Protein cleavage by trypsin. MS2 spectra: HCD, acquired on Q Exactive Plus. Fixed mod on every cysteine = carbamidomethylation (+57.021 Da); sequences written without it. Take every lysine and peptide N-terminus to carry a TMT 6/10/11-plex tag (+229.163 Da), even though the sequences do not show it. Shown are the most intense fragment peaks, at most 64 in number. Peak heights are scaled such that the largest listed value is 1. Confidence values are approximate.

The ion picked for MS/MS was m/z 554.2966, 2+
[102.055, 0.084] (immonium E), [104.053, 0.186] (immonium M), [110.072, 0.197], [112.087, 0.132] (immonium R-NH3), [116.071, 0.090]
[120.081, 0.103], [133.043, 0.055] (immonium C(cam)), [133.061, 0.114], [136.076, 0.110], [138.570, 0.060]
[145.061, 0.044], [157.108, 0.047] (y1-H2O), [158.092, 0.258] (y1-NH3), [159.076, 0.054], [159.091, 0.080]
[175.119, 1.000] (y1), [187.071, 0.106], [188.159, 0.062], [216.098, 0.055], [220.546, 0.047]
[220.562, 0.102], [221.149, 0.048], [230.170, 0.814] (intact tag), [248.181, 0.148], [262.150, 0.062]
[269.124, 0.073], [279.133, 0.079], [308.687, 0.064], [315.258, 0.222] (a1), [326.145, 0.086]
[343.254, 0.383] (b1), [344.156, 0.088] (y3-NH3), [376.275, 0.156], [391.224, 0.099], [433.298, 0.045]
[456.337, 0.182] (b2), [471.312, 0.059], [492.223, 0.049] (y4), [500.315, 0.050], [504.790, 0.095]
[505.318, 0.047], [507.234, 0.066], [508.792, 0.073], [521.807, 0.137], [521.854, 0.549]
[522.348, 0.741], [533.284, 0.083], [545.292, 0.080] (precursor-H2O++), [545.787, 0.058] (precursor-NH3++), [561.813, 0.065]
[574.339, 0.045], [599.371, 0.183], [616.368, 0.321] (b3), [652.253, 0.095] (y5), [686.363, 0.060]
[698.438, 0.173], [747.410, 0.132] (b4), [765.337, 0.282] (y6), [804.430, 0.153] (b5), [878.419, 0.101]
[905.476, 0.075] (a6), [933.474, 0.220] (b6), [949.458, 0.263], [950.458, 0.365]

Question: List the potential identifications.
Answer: ILCMGER 99%

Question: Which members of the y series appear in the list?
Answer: y1, y4, y5 and y6.

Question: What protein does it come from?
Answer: Ribose 5-phosphate isomerase B (rpiB, A0A6P1ZMN2), residues 110 to 116.

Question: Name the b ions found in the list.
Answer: b1, b2, b3, b4, b5 and b6.

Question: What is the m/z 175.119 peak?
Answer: At m/z 175.119 the ion is y1, which denotes the last residue (R), charge 1+.